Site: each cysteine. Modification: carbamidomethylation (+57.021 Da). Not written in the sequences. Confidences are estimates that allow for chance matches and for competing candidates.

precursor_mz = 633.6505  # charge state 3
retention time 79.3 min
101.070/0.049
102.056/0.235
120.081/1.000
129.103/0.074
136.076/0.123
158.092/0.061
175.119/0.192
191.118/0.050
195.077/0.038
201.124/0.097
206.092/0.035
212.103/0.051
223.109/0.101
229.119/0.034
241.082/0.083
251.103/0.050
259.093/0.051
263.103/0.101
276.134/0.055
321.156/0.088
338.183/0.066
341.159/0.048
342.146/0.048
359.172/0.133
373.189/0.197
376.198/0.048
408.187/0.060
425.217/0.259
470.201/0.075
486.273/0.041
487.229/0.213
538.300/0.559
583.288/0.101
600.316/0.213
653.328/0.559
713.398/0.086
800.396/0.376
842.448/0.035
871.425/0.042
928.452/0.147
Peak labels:
* 175.119 = y1
* 338.183 = y2
* 425.217 = y3
* 538.300 = y4
* 653.328 = y5
* 800.396 = y6
* 871.425 = y7
* 928.452 = y8
* 212.103 = b2
* 359.172 = b3
* 487.229 = b4
* 600.316 = b5
* 713.398 = b6
* 842.448 = b7
* 158.092 = y1-17
* 321.156 = y2-17
* 408.187 = y3-17
* 195.077 = b2-17
* 341.159 = b3-18
* 342.146 = b3-17
* 470.201 = b4-17
* 583.288 = b5-17
* 201.124 = internal IS
* 223.109 = internal SY-28
* 229.119 = internal DI
* 241.082 = internal EE-18
* 251.103 = internal SY
* 259.093 = internal EE
* 263.103 = internal FD
* 276.134 = internal FQ
* 373.189 = internal PFQ
* 486.273 = internal PFQI
* 101.070 = immonium Q
* 102.056 = immonium E
* 120.081 = immonium F
* 136.076 = immonium Y
Peptide matches:
1. NPFQILEEGAFDISYR 99%
Modifications: none; Precursor mass error: +4.5 ppm; Explained intensity: 96%; Neutral mass: 1897.930 Da; Order not shown by the fragments: N1-P2

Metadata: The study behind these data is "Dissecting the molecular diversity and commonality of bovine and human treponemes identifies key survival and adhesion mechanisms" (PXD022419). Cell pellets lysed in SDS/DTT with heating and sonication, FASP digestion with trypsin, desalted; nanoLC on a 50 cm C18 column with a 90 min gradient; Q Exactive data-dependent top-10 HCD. Conditions of this sample: material: cell pellet. Proteins were digested with trypsin. Spectrometer: Q Exactive.